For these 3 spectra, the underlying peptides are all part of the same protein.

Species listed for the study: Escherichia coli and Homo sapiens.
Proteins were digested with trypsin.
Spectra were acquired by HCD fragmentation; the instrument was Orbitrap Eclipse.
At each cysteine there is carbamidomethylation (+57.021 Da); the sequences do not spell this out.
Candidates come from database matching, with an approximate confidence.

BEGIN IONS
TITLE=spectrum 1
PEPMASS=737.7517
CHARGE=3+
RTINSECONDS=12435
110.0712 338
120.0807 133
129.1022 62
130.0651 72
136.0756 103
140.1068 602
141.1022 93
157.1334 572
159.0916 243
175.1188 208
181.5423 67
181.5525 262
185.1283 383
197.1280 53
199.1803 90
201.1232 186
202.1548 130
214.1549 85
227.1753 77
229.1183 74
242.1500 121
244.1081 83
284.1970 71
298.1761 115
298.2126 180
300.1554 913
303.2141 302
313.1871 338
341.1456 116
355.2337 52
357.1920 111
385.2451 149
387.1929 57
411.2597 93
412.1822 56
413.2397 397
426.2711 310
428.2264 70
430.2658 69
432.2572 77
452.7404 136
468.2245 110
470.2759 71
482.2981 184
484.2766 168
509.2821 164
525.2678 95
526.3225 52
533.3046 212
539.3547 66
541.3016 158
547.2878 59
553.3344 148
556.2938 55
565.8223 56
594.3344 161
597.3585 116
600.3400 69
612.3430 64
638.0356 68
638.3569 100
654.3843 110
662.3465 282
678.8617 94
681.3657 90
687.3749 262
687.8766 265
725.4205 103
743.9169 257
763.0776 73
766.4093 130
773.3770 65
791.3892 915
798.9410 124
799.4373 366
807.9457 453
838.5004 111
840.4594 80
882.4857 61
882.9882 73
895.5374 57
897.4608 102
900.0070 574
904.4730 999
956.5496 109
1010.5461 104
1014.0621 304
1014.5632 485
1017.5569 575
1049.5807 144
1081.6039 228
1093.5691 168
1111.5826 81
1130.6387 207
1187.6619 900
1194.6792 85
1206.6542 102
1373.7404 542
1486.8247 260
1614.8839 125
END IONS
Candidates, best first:
  LADLK(prop)QLWGLLIEETEKR - fairly high
Matched peaks: {"157.1334": "a2", "159.0916": "W immonium", "175.1188": "y1", "185.1283": "b2", "199.1803": "int LL-CO", "201.1232": "int DL-CO", "214.1549": "int QL-CO", "227.1753": "int LL", "229.1183": "int DL", "242.1500": "int QL", "244.1081": "int WG", "284.1970": "int GLL", "298.2126": "int LK(prop)", "300.1554": "b3", "303.2141": "y2", "313.1871": "int K(prop)Q", "357.1920": "int LWG", "385.2451": "a4", "387.1929": "y6-H2O^2", "413.2397": "b4", "426.2711": "int LK(prop)Q", "428.2264": "int QLW", "432.2572": "y3", "452.7404": "y7^2", "470.2759": "int LWGL", "484.2766": "int ADLK(prop)", "509.2821": "y8^2", "533.3046": "y4", "539.3547": "int LK(prop)QL", "541.3016": "b9^2", "565.8223": "y9^2", "594.3344": "y10^2", "597.3585": "b5", "638.0356": "y15^3", "654.3843": "b11^2", "662.3465": "y5", "678.8617": "y11-NH3^2", "687.3749": "y11^2", "687.8766": "y11^2 M+1", "725.4205": "b6", "743.9169": "y12^2", "773.3770": "y6-H2O", "791.3892": "y6", "798.9410": "y13-H2O^2", "799.4373": "y13-NH3^2", "807.9457": "y13^2", "838.5004": "b7", "900.0070": "y14^2", "904.4730": "y7", "956.5496": "y15^2", "1010.5461": "b17-NH3^2", "1014.0621": "y16^2", "1014.5632": "y16^2 M+1", "1017.5569": "y8", "1049.5807": "y17^2", "1081.6039": "b9", "1130.6387": "y9", "1187.6619": "y10", "1194.6792": "b10", "1373.7404": "y11", "1486.8247": "y12", "1614.8839": "y13"}

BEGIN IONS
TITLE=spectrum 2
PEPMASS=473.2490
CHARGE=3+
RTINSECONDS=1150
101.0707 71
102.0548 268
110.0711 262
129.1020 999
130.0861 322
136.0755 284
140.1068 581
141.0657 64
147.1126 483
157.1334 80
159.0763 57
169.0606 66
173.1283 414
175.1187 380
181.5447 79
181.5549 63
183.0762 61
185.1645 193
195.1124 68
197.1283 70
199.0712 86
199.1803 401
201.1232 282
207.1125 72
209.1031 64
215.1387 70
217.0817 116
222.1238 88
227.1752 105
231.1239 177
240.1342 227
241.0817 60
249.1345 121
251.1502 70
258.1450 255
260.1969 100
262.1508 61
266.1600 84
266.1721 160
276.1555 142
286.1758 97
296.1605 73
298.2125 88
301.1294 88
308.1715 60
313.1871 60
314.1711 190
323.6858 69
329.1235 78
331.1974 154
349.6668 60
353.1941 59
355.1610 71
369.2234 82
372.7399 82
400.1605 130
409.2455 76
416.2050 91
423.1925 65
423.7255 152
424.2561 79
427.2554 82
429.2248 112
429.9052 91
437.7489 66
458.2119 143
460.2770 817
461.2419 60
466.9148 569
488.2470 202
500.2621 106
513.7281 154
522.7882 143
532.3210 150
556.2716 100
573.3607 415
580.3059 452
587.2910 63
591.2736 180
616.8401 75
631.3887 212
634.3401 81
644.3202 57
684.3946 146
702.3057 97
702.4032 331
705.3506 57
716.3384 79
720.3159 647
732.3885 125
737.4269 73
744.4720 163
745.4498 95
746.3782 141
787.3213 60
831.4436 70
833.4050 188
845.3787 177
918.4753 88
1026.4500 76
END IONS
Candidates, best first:
  KHYASEEIK(prop)EK - fairly high
Matched peaks: {"102.0548": "E immonium", "110.0711": "H immonium", "129.1020": "y1-H2O", "130.0861": "y1-NH3", "136.0755": "Y immonium", "147.1126": "y1", "249.1345": "b2-NH3", "258.1450": "y2-H2O", "266.1600": "b2", "276.1555": "y2", "349.6668": "b6-H2O^2", "409.2455": "int EIK(prop)-H2O", "423.1925": "b7^2", "427.2554": "int EIK(prop)", "429.2248": "b3", "460.2770": "y3", "500.2621": "b4", "573.3607": "y4", "587.2910": "b5", "684.3946": "y5-H2O", "702.4032": "y5", "716.3384": "b6", "831.4436": "y6", "845.3787": "b7", "918.4753": "y7"}

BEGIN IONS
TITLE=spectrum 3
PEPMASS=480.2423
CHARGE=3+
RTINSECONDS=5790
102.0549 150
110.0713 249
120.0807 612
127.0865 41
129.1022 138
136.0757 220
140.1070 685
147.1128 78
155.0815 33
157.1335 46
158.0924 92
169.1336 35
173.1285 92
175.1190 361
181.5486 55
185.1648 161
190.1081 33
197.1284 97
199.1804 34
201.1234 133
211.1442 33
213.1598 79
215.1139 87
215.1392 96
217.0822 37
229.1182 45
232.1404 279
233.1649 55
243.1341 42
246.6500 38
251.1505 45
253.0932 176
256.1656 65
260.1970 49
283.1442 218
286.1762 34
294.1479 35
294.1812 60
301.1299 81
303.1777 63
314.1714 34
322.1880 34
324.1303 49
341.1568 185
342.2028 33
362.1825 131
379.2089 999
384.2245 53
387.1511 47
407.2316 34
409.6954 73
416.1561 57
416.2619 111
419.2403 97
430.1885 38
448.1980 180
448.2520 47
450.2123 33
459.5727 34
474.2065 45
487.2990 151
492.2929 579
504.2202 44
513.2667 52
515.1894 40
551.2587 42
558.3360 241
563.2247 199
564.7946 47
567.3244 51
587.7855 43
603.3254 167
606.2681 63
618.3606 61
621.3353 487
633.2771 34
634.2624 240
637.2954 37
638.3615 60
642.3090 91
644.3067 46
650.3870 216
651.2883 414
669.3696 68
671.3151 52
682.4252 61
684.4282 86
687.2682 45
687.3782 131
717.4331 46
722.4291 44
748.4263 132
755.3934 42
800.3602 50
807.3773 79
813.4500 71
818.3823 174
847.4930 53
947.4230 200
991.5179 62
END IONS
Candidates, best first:
  FYHDAK(prop)EIFGR - fairly high
Matched peaks: {"102.0549": "E immonium", "110.0713": "H immonium", "120.0807": "F immonium", "136.0757": "Y immonium", "158.0924": "y1-NH3", "175.1190": "y1", "190.1081": "y3^2", "215.1139": "y2-NH3", "215.1392": "int EI-CO", "232.1404": "y2", "243.1341": "int EI", "246.6500": "y4^2", "253.0932": "int HD", "256.1656": "int AK(prop)", "283.1442": "a2", "286.1762": "int K(prop)E-CO", "301.1299": "int YH", "314.1714": "int K(prop)E", "324.1303": "int HDA", "362.1825": "y3-NH3", "379.2089": "y3", "409.6954": "b6^2", "416.1561": "int YHD", "430.1885": "b3-H2O", "448.1980": "b3", "492.2929": "y4", "563.2247": "b4", "564.7946": "y9^2", "603.3254": "y5-H2O", "606.2681": "a5", "621.3353": "y5", "634.2624": "b5", "818.3823": "b6", "947.4230": "b7", "991.5179": "y8"}

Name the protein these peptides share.
Spectrin beta chain, non-erythrocytic 1 (SPTBN1, Q01082, Homo sapiens).